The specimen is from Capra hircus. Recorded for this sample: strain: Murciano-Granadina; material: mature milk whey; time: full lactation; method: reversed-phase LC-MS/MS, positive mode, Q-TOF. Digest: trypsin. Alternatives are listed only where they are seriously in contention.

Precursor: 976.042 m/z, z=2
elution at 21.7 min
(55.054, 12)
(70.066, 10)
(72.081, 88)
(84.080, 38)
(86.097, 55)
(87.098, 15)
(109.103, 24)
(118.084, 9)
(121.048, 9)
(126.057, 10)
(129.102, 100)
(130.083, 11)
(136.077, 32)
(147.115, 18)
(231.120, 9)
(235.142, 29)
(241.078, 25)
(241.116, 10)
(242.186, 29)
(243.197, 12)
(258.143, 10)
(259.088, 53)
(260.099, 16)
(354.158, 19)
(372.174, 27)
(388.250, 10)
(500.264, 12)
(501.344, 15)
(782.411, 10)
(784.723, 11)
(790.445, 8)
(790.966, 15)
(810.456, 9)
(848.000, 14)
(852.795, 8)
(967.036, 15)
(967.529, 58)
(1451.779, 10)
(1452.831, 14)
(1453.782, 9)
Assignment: EELKPTPEGNLEILLQK
Estimated confidence: 90%
Mods: none | Elemental formula: C87H147N21O29 | Calculated mass: 1950.0674 Da | Observed mass: 1950.069 Da | Peptide ends: one end was not made by the enzyme | Residues the ladder does not order: P5-I13, L15-Q16
Fragment ions: 70.066 imm P, 84.080 imm K-17, 86.097 imm L/I, 129.102 y1-18, 130.083 y1-17, 147.115 y1, 241.078 b2-18, 258.143 y2-17, 259.088 b2, 354.158 b3-18, 372.174 b3, 388.250 y3, 500.264 b4, 501.344 y4, 782.411 b14^2, 790.445 y14^2, 967.036 precursor-18^2, 967.529 precursor-17^2, 1451.779 y13